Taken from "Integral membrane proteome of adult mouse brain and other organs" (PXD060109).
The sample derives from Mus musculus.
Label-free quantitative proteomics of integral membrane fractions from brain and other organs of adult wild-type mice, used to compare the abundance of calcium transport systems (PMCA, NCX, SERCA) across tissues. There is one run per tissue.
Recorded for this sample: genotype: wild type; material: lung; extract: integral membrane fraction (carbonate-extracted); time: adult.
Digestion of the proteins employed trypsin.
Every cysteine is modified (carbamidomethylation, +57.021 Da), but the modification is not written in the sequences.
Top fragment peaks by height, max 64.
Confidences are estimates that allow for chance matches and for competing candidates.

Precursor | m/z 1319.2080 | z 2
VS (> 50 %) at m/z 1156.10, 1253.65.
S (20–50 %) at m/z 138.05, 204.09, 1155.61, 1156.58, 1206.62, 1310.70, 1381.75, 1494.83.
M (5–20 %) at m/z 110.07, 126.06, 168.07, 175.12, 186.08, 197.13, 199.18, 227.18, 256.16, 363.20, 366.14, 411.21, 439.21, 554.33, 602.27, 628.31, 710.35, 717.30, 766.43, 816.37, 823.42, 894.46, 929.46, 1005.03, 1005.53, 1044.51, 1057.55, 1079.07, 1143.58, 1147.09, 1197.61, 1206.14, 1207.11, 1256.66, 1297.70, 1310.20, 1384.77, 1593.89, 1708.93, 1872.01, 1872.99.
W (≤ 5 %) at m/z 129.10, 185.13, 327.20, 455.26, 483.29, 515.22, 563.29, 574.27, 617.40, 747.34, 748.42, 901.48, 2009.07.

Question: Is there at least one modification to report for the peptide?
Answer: No, nothing to report.

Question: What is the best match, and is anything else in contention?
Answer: LLTPGFHYDVLKPYVAIFAESTR (very high)

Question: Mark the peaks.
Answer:
ion	m/z
imm. H	110.07
y(1)	175.12
int. AI	185.13
a(2)	199.18
b(2)	227.18
y(3)	363.20
int. PGFH	439.21
int. HYDV	515.22
y(5)	563.29
int. PGFHY	602.27
y(6)	710.35
int. PGFHYD	717.30
b(7)-H2O	748.42
b(7)	766.43
y(7)	823.42
y(8)	894.46
y(17)++	1005.03
y(17)++ iso1	1005.53
b(9)	1044.51
b(10)	1143.58
y(20)-NH3++	1147.09
y(20)++	1155.61
y(10)	1156.58
y(21)-NH3++	1197.61
y(21)++	1206.14
y(11)	1253.65
b(11)	1256.66
p-H2O++	1310.20
p-NH3++	1310.70
y(12)	1381.75
b(12)	1384.77
y(13)	1494.83
y(14)	1593.89
y(15)	1708.93
y(16)	1872.01
y(17)	2009.07